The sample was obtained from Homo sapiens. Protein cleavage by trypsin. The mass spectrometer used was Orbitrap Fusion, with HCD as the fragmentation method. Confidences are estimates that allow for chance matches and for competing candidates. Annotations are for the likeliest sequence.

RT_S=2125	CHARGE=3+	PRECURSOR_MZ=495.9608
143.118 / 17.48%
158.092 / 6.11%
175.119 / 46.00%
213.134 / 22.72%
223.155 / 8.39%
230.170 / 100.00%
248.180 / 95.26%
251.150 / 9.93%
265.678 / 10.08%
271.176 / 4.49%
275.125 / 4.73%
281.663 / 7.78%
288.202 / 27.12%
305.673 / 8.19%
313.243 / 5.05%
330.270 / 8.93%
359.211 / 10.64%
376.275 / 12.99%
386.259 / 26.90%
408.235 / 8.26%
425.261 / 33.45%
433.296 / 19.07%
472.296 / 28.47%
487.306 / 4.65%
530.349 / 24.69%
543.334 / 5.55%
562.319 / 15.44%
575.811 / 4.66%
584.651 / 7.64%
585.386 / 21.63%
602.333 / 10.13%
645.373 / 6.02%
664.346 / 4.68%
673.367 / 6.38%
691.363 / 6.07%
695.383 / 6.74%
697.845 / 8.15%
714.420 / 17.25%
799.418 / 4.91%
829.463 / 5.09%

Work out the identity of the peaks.
376.275 -> y1 +K(+229.16); 433.296 -> y2 +G; 530.349 -> y3 +P; 265.678 -> y3^2+; 359.211 -> b1 +(+229.16)-E; 472.296 -> b2 +L; 714.420 -> b4 +LE; 230.170 -> intact tag

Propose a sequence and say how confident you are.
(+229.16)-ELLEQNPGK(+229.16)
Confidence in the match: near certain, 99%

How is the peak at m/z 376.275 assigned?
The annotation at m/z 376.275 is y1, which stands for the last residue (K), charge 1+.

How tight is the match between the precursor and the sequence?
That is an error of +0.1 ppm, since the calculated m/z is 495.9608.